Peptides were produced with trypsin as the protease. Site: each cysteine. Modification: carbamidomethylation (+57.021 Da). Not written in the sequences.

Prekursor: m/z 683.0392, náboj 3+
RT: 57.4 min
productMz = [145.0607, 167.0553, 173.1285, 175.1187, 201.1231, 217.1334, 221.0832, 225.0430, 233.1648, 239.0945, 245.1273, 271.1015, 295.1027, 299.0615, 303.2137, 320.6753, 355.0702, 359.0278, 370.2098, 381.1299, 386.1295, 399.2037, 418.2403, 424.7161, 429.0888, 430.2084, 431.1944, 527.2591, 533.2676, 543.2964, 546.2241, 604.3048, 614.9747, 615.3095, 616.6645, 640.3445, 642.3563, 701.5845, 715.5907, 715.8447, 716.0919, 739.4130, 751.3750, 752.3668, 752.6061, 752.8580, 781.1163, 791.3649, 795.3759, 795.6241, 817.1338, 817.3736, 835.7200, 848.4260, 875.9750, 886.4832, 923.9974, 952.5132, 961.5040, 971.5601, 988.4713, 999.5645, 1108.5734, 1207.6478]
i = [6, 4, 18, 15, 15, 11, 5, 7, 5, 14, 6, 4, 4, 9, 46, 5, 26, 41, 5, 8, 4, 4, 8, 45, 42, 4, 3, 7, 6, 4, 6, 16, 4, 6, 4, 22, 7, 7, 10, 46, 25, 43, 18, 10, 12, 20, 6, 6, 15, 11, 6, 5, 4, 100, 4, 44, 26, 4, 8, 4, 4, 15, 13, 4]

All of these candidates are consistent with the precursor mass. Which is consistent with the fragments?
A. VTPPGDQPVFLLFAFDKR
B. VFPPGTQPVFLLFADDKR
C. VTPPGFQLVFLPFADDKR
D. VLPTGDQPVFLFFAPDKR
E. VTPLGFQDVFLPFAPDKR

Option C.

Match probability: 99%
Fragment matches:
mz,ion
848.4260,y7
303.2137,y2
424.7161,y7^2+
923.9974,y16^2+
640.3445,internal PPGFQL
751.3750,y6
173.1285,a2
604.3048,y5
175.1187,y1
201.1231,b2
1108.5734,y9
418.2403,y3
961.5040,y8
527.2591,internal PPGFQ
642.3563,internal PGFQLV
533.2676,y4
543.2964,internal PGFQL
1207.6478,y10
399.2037,internal PPGF
430.2084,internal PGFQ
431.1944,internal PFAD